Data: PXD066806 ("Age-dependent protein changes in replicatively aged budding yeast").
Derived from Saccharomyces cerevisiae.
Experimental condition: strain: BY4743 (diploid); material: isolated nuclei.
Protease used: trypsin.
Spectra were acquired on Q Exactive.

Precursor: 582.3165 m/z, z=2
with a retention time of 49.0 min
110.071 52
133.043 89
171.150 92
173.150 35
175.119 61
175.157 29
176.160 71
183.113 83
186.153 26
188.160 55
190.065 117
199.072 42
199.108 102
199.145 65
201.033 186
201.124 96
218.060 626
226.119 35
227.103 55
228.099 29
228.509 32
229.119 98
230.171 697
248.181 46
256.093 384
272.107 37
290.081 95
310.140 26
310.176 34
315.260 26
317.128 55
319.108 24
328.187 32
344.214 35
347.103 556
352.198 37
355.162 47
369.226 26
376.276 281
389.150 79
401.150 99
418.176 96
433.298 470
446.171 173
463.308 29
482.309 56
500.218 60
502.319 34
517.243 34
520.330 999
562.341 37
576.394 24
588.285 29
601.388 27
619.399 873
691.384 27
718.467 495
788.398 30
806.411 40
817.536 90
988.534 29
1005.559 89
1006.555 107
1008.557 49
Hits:
#1 GC(+57.02)EVVVSGK(+229.16) - 99%
PTMs: carbamidomethylation on C2 and a TMT 6/10/11-plex tag on K9
Formula: C46[13C]4H87N12[15N]O16S
Calculated mass: 1162.6219 Da
Share of listed intensity explained: 73%
Protein match: Small ribosomal subunit protein uS3 (RPS3, P05750)
Protein positions: 133-141
Observed mass: 1162.618 Da
Order not shown by the fragments: G1-C2
Identified fragments: {"y1": 376.276, "y2": 433.298, "y3": 520.330, "y4": 619.399, "y5": 718.467, "y6": 817.536, "b2": 218.060, "b3": 347.103, "b4": 446.171, "y3-H2O": 502.319, "y4-H2O": 601.388, "a2": 190.065, "a3": 319.108, "a4": 418.176, "int(VV-CO)": 171.150, "int(VV)": 199.145, "int(EV-CO)": 201.124, "int(EV)": 229.119, "int(C(+57.02)E)": 290.081, "int(EVV-H2O)": 310.176, "int(EVV)": 328.187, "int(C(+57.02)EV)": 389.150, "immonium C(cam)": 133.043, "cleaved tag": 230.171}